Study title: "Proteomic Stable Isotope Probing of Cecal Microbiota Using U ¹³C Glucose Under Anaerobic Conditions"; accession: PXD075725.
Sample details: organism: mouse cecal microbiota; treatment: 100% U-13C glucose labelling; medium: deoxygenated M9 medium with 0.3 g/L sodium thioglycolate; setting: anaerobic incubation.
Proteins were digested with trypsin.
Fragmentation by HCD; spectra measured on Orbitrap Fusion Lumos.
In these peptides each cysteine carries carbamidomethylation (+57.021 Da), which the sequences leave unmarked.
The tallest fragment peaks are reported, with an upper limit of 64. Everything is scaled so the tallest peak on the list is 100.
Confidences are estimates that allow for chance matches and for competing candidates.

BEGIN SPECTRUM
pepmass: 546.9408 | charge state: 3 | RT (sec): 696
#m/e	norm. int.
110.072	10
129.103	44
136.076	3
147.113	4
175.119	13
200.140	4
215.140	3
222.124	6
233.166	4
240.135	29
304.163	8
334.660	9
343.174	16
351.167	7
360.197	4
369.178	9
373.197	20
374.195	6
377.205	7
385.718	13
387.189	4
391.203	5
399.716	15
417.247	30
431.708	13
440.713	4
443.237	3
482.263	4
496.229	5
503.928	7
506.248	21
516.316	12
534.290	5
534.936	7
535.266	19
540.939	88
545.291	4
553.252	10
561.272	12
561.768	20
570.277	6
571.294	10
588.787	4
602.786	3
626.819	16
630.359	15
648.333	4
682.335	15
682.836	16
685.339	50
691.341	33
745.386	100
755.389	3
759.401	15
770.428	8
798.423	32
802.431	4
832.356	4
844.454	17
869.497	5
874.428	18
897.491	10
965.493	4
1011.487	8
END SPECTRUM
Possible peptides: {"EKEIQHDENVIER": 0.99}
Chemical formula: C68H111N21O26; Explained intensity: 50%; Order taken from the database: none
Explained peaks:
* 175.119 = y1
* 304.163 = y2
* 417.247 = y3
* 516.316 = y4
* 630.359 = y5
* 759.401 = y6
* 874.428 = y7
* 1011.487 = y8
* 506.248 = y8²⁺
* 570.277 = y9²⁺
* 626.819 = y10²⁺
* 691.341 = y11²⁺
* 755.389 = y12²⁺
* 503.928 = y12³⁺
* 387.189 = b3
* 440.713 = b7²⁺
* 561.272 = y9-H2O²⁺
* 561.768 = y9-NH3²⁺
* 682.335 = y11-H2O²⁺
* 240.135 = b2-H2O
* 369.178 = b3-H2O
* 482.263 = b4-H2O
* 374.195 = b6-H2O²⁺
* 431.708 = b7-H2O²⁺
* 496.229 = b8-H2O²⁺
* 553.252 = b9-H2O²⁺
* 602.786 = b10-H2O²⁺
* 540.939 = parent-H2O³⁺
* 110.072 = H immonium
* 682.836 = y11-H2O²⁺+i